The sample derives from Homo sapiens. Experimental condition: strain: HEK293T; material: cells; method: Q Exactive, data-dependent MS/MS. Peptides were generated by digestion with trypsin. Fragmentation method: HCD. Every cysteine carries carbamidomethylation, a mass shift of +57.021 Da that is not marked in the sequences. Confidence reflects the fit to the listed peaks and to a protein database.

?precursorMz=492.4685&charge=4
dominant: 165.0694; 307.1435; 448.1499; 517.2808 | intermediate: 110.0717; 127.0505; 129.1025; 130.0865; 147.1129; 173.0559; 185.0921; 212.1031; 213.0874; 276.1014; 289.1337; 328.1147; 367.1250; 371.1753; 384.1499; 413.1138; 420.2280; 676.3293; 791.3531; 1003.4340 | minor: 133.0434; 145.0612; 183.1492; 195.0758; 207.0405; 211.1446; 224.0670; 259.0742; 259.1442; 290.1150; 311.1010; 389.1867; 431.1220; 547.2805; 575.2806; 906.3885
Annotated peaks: 147.1129 is y1, 307.1435 is y2, 420.2280 is y3, 517.2808 is y4, 259.1442 is y4 2+, 276.1014 is b2, 448.1499 is b4, 129.1025 is y1-H2O, 130.0865 is y1-NH3, 289.1337 is y2-H2O, 290.1150 is y2-NH3, 212.1031 is b2-CH4SO, 259.0742 is b2-NH3, 384.1499 is b4-CH4SO, 431.1220 is b4-NH3, 145.0612 is int(GD-CO), 173.0559 is int(GD), 183.1492 is int(PL-CO), 185.0921 is int(DP-CO), 211.1446 is int(PL), 213.0874 is int(DP), 328.1147 is int(DPD), 371.1753 is int(PLC), 110.0717 is imm(H), 133.0434 is imm(C(cam))
What it could be: {"M[+15.9949]QGDPDDTSHRGHPLCK": 0.90}
Error: +1.4 ppm | Intensity explained: 69% | Cleavages seen: 6 of 16 | From protein: E3 ubiquitin-protein ligase ZNF598 (ZNF598, Q86UK7) | Position in protein: 174-190 | Protein's organism: Homo sapiens | Observed mass: 1965.845 Da | Order taken from the database: M1-Q2, G3-D4, P5-H13